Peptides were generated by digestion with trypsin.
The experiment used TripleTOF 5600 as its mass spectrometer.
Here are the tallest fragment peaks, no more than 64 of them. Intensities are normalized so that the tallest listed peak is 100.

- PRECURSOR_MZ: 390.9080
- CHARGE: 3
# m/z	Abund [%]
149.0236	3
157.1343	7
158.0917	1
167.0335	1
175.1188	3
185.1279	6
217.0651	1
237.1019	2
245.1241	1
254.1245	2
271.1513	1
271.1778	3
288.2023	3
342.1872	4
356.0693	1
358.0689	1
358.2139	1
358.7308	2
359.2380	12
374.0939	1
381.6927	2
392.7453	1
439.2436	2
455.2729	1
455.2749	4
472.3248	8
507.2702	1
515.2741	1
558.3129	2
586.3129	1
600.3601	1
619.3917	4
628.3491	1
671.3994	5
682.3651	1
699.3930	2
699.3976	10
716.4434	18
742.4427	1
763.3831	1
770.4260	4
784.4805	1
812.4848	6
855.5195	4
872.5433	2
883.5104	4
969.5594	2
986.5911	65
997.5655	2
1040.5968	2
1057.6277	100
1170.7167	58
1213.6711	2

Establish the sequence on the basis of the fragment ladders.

The precursor has m/z 390.9080 and charge 3+, which gives a neutral mass of 1169.702 Da.

Here is the y series, read from the C-terminus and starting from water plus a proton (19.018):
y1 175.1188: +156.1010 = R
y2 288.2023: +113.0835 = L/I
y3 359.2380: +71.0357 = A
y4 472.3248: +113.0868 = L/I
y5 619.3917: +147.0669 = F
y6 716.4434: +97.0517 = P
y7 872.5433: +156.0999 = R
y8 986.5911: +114.0478 = N
y9 1057.6277: +71.0366 = A
Beyond the last y ion, up to the whole peptide (MH+): 113.08 = L/I

b series | from N-terminus | start H+ (1.007):
b2 185.1279: +184.1206 = a gap that may be A + L/I (this step gives no order)
b4 455.2729: +270.1450 = a gap that may be N + R (this step gives no order)
b6 699.3930: +244.1201 = a gap that may be F + P, or L/I + M (this step gives no order)
b7 812.4848: +113.0918 = L/I
b8 883.5104: +71.0256 = A
Mass difference, last b ion to MH+ minus H2O: 269.19 = a gap that may be L/I + R (this step gives no order)

The matching peptide is LANRPFLALR; 1169.703 Da is its calculated mass. Note that the steps do not separate L from I.

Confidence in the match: high
Assigned peaks:
ion	m/z
y9	1057.6277
y8	986.5911
p	1170.7167
y6	716.4434
y3	359.2380
y4	472.3248
a2	157.1343
b2	185.1279
b7	812.4848
a6	671.3994
internal ANR	342.1872
b8	883.5104
y5	619.3917
y7-NH3	855.5195
y2	288.2023
a3	271.1778
y1	175.1188
y8-NH3	969.5594
y7	872.5433
y9-NH3	1040.5968
b6	699.3930
internal ANRP	439.2436
y6++	358.7308
a7	784.4805
b4	455.2729
internal NR	271.1513
internal PFL	358.2139
internal NRPF	515.2741
b6-NH3	682.3651
y1-NH3	158.0917